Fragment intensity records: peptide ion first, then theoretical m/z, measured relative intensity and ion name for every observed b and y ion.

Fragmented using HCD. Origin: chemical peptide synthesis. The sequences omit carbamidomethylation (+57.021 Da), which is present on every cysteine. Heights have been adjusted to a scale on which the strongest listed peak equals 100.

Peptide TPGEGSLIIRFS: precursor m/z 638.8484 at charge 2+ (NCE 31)
{199.108, 19} b2
{253.118, 1} y2
{256.129, 12} b3
{385.172, 17} b4
{409.219, 17} y3
{442.193, 2} b5
{512.793, 8} b10++
{522.303, 19} y4
{529.225, 1} b6
{586.327, 7} b11++
{588.325, 100} y11++
{635.388, 22} y5
{642.309, 4} b7
{748.472, 16} y6
{755.393, 4} b8
{835.504, 12} y7
{892.525, 46} y8
{1021.568, 12} y9
{1078.589, 45} y10
{1175.642, 4} y11

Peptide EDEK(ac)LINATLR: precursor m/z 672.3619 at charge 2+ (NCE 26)
{175.119, 7} y1
{245.077, 5} b2
{288.203, 7} y2
{374.119, 4} b3
{389.251, 16} y3
{460.288, 20} y4
{485.806, 11} y8++
{544.225, 15} b4
{550.327, 7} y9++
{574.331, 90} y5
{585.306, 2} b10++
{657.309, 16} b5
{687.415, 100} y6
{770.393, 5} b6
{800.499, 83} y7
{955.473, 2} b8
{970.604, 19} y8
{1099.647, 6} y9

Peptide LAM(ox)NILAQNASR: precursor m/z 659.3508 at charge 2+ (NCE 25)
{175.119, 3} y1
{185.128, 4} b2
{262.151, 6} y2
{332.164, 9} b3
{333.188, 4} y3
{446.207, 16} b4
{447.231, 11} y4
{559.291, 30} b5
{567.290, 24} y10++
{575.290, 19} y5
{602.809, 7} y11++
{646.327, 52} y6
{672.375, 9} b6
{743.412, 4} b7
{759.411, 100} y7
{871.471, 2} b8
{872.495, 12} y8
{986.538, 25} y9
{1056.551, 2} b10
{1133.573, 4} y10
{1204.610, 1} y11

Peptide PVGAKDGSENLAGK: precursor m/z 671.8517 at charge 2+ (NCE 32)
{147.113, 19} y1
{197.128, 38} b2
{204.134, 66} y2
{254.150, 33} b3
{275.171, 47} y3
{325.187, 37} b4
{388.255, 10} y4
{453.282, 13} b5
{478.228, 20} b10++
{502.298, 13} y5
{509.762, 12} y10++
{534.770, 14} b11++
{545.280, 3} y11++
{568.309, 12} b6
{570.288, 3} b12++
{573.791, 100} y12++
{623.325, 58} y13++
{775.394, 50} y8
{841.405, 5} b9
{890.421, 74} y9
{955.448, 22} b10
{1018.516, 48} y10
{1068.532, 18} b11
{1089.553, 10} y11
{1139.569, 28} b12
{1146.575, 84} y12
{1196.591, 10} b13
{1245.643, 9} y13

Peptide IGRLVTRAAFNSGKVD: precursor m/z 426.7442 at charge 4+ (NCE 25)
{134.045, 24} y1
{233.113, 8} y2
{253.134, 9} y5++
{270.187, 1} b5++
{313.535, 9} b9+++
{327.214, 2} b3
{361.208, 6} y3
{400.572, 4} b11+++
{418.230, 43} y4
{429.582, 1} b12+++
{434.280, 2} b8++
{469.798, 77} b9++
{505.262, 26} y5
{511.955, 2} y14+++
{524.311, 5} b15+++
{530.962, 100} y15+++
{543.333, 93} b10++
{583.302, 7} y11++
{600.354, 53} b11++
{619.305, 5} y6
{672.381, 6} b13++
{736.428, 2} b14++

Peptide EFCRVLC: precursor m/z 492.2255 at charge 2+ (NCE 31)
{179.048, 100} y1
{292.133, 17} y2
{547.302, 19} y4
{593.250, 18} b4
{692.318, 11} b5
{707.333, 74} y5
{805.403, 14} b6
{854.401, 7} y6

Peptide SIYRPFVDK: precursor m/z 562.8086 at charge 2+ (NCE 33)
{147.113, 59} y1
{201.123, 23} b2
{260.648, 2} b4++
{262.140, 75} y2
{309.174, 3} b5++
{361.208, 12} y3
{364.187, 2} b3
{382.708, 2} b6++
{432.242, 2} b7++
{462.751, 8} y7++
{508.277, 2} y4
{519.293, 11} y8++
{520.288, 32} b4
{605.329, 22} y5
{617.341, 2} b5
{761.430, 12} y6
{764.409, 53} b6
{863.477, 58} b7
{924.494, 96} y7
{978.504, 100} b8
{1037.578, 2} y8

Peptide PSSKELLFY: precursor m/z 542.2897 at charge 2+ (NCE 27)
{182.081, 68} y1
{185.092, 12} b2
{272.124, 1} b3
{321.676, 2} b6++
{329.150, 91} y2
{378.219, 16} b7++
{400.219, 9} b4
{442.234, 4} y3
{451.753, 50} b8++
{529.262, 9} b5
{555.318, 2} y4
{642.346, 28} b6
{755.430, 100} b7
{812.455, 2} y6
{899.487, 21} y7
{902.498, 57} b8
{986.519, 33} y8

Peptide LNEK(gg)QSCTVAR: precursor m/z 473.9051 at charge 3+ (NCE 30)
{175.119, 30} y1
{228.134, 28} b2
{246.156, 31} y2
{300.161, 9} b4++
{345.224, 40} y3
{357.177, 13} b3
{446.272, 97} y4
{532.269, 40} y8++
{587.780, 27} b9++
{596.791, 25} y9++
{599.315, 18} b4
{606.303, 56} y5
{693.335, 100} y6
{821.393, 49} y7

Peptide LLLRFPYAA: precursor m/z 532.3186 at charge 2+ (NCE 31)
{161.092, 35} y2
{227.175, 21} b2
{322.218, 7} b5++
{370.745, 15} b6++
{421.208, 7} y4
{452.276, 4} b7++
{487.795, 2} b8++
{496.361, 15} b4
{568.277, 5} y5
{643.429, 33} b5
{724.378, 10} y6
{837.462, 100} y7
{903.545, 70} b7
{950.546, 24} y8
{974.582, 17} b8